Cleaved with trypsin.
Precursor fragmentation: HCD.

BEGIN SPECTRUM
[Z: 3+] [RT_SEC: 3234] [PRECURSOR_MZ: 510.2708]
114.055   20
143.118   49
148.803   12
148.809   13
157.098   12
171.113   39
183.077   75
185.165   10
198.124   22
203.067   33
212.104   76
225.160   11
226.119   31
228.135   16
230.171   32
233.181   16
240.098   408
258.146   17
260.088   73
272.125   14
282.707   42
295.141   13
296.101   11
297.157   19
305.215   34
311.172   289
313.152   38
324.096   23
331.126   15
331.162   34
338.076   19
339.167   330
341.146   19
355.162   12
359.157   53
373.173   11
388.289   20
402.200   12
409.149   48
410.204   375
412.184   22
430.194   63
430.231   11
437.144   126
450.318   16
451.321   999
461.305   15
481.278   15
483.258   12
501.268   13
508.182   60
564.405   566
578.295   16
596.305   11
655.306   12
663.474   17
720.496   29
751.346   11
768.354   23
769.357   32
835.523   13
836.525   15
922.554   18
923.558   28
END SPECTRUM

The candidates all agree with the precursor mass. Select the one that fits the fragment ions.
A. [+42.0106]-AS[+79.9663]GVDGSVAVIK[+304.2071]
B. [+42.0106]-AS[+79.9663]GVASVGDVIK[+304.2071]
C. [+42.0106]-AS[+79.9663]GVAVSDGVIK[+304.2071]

Choose C, [+42.0106]-AS[+79.9663]GVAVSDGVIK[+304.2071]. The b and y ions that match come to 7 for A, 9 for B and 11 for C.

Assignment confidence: very strong
Fragment matches: 114.055 (b1), 143.118 (VA-CO internal), 157.098 (GV internal), 171.113 (VA internal), 183.077 (b2-H3PO4), 203.067 (SD internal), 228.135 (GVA internal), 240.098 (b3-H3PO4), 258.146 (AVS internal), 260.088 (SDG internal), 272.125 (DGV internal), 282.707 (y2++), 305.215 (tag ion), 324.096 (S[+79.9663]GV internal), 338.076 (b3), 339.167 (b4-H3PO4), 359.157 (VSDG internal), 373.173 (AVSD internal), 409.149 (a4), 410.204 (b5-H3PO4), 437.144 (b4), 451.321 (y1), 508.182 (b5), 564.405 (y2), 596.305 (b7-H3PO4), 663.474 (y3), 720.496 (y4), 768.354 (b9-H3PO4), 835.523 (y5), 922.554 (y6)